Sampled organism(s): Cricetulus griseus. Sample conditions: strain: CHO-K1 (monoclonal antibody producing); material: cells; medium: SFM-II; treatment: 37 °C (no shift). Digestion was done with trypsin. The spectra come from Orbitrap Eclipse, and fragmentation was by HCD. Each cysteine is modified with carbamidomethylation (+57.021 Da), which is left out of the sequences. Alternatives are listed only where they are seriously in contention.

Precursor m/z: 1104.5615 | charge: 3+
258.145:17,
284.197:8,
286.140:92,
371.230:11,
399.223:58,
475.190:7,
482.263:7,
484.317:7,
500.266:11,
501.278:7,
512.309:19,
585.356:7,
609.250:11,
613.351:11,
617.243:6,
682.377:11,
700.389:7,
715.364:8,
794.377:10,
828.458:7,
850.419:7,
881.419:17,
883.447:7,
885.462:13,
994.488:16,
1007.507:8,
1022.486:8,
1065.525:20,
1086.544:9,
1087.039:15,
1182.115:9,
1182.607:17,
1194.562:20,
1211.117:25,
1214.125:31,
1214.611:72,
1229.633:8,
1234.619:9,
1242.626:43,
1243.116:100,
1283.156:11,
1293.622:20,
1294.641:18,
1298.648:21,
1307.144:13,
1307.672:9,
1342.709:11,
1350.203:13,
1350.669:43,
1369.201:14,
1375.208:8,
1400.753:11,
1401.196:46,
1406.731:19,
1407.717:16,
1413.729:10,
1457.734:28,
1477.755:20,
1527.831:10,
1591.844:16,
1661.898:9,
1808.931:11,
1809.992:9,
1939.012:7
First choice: DGLILTSQGPGTSFEFALAIVEALSGKEM[Oxidation]ADK
Posterior probability: 0.99
Molecular formula: C146H235N35O50S; Monoisotopic mass: 3310.6643 Da; Error: -0.5 ppm; Matched intensity: 50%; Bonds covered: 19 of 31; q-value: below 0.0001; Precursor neutral mass: 3310.663 Da
What each peak is: 286.140: b3 | 399.223: b4 | 1242.626: y24(2+) | 1214.125: y23(2+) | 1065.525: y10 | 1293.622: y12 | 1194.562: y11 | 1477.755: y14 | 1406.731: y13 | 512.309: b5 | 1182.607: y23-64(2+) 13C | 881.419: y8 | 258.145: a3 | 1407.717: b28-18(2+) | 994.488: y9 | 1087.039: y20(2+) 13C | 885.462: b9 | 682.377: b7-18 | 613.351: b6 | 1808.931: y17 | 609.250: y5 | 371.230: a4 | 794.377: y7 | 1661.898: y16 | 1182.115: y23-64(2+) | 1086.544: y20(2+) | 1229.633: y12-64 | 284.197: GLI internal | 828.458: b8 | 484.317: a5 | 700.389: b7